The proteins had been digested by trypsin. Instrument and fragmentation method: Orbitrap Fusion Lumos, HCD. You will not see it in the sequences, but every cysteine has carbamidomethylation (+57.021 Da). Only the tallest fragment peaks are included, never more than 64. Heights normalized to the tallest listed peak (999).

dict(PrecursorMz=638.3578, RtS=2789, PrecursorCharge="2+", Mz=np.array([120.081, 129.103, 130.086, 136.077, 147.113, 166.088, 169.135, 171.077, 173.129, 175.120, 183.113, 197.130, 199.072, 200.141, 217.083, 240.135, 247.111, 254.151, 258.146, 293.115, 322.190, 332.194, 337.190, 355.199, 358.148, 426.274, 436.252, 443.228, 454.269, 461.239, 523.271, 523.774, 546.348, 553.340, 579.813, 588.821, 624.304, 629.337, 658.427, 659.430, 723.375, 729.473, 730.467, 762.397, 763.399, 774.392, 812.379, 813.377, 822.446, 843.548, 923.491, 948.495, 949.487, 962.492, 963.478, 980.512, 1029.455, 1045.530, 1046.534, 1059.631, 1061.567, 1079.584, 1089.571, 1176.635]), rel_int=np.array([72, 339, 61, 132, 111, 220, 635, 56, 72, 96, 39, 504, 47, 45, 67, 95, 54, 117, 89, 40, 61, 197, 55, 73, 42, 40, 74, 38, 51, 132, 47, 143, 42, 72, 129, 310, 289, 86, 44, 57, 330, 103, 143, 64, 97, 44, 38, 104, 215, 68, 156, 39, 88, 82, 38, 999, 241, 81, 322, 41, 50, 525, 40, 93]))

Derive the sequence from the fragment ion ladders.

The precursor at m/z 638.3578 with charge 2+ has a neutral mass of 1274.701 Da.

y ladder (C-terminus first), start = water + proton (19.018):
y1 147.113: +128.095 = K
y3 332.194: +185.081 = maybe A + N, or G + Q; order not shown
y4 461.239: +129.045 = E
y5 624.304: +163.065 = Y
y6 723.375: +99.071 = V
y7 822.446: +99.071 = V
y8 923.491: +101.045 = T
y9 980.512: +57.021 = G
y10 1079.584: +99.072 = V
y11 1176.635: +97.051 = P
Remainder from the last y ion to MH+: 99.07 = V

b ions: N-terminus first, starting mass one proton (1.007):
b2 197.130: +196.123 = maybe P + V; order not shown
b 454.269: +257.139 = maybe E + K, or R + T; order not shown
b 553.340: +99.071 = V

That gives VPVGTVVYE[185.081 Da]K; these steps do not settle the rest.

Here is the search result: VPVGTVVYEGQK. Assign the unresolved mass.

185.081: GQ, 185.080 by calculation
Total: 1274.687 Da calculated, 1274.701 Da from the precursor.

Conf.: confident, 99%
Ions assigned:
ion	m/z
y1-H2O	129.103
y1-NH3	130.086
imm Y	136.077
y1	147.113
a2	169.135
b2	197.130
int PVG	254.151
y2-NH3	258.146
int YE	293.115
y3	332.194
int PVGT	355.199
a5	426.274
y4-H2O	443.228
b5	454.269
y4	461.239
b6	553.340
y11-H2O^2	579.813
y11^2	588.821
y5	624.304
y6	723.375
y7	822.446
y8	923.491
y9-H2O	962.492
y9-NH3	963.478
y9	980.512
y10-H2O	1061.567
y10	1079.584
y11	1176.635